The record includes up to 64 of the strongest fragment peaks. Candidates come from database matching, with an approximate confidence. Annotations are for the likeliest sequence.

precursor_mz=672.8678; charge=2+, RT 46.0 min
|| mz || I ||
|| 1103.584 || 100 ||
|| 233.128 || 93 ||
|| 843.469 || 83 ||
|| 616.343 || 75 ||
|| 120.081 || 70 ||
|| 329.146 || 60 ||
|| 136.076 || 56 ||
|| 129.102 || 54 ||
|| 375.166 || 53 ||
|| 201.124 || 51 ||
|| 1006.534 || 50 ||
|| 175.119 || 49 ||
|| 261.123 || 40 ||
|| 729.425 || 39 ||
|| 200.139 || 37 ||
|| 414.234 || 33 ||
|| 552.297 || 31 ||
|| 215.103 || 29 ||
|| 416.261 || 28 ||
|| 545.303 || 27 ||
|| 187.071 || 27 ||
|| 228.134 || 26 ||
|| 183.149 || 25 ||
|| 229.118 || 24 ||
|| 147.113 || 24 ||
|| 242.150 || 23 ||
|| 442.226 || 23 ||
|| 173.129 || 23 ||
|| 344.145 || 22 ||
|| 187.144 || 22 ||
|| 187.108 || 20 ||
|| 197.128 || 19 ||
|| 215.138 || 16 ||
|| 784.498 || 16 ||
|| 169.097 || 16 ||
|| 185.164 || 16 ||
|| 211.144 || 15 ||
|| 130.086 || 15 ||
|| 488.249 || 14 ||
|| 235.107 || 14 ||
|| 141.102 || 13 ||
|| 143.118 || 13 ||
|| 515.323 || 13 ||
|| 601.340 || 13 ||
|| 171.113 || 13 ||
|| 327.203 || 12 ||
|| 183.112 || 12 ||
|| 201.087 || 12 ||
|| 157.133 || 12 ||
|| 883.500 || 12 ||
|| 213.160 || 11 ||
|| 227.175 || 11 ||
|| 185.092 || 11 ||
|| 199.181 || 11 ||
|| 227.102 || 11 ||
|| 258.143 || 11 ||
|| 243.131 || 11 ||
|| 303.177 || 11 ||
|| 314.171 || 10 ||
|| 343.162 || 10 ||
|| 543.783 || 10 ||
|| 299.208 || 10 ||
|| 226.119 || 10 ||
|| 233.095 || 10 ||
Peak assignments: y(1) at 175.119; y(2) at 303.177; y(3) at 416.261; y(4) at 545.303; y(5) at 616.343; y(6) at 729.425; y(7) at 843.469; y(8) at 1006.534; y(9) at 1103.584; y(9)(2+) at 552.297; b(3) at 242.150; y(9)-NH3(2+) at 543.783; internal-LAE at 314.171; internal-PYN at 375.166; internal-LPYN at 488.249; imm. Y at 136.076
Assignment: GALPYNLAELQR 0.99
Modifications: none
Formula: C60H97N17O18
Theoretical neutral mass: 1343.7197 Da
Error: +1.0 ppm
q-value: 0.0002
Protein's organism: Mus musculus
Specificity: one end was not made by the enzyme
Order not fixed by the main ion series: G1-L3

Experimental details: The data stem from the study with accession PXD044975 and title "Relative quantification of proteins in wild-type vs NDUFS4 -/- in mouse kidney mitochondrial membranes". Taxon: Mus musculus. The sample was digested using trypsin. Tandem mass spectra were obtained on Q Exactive HF by means of HCD fragmentation.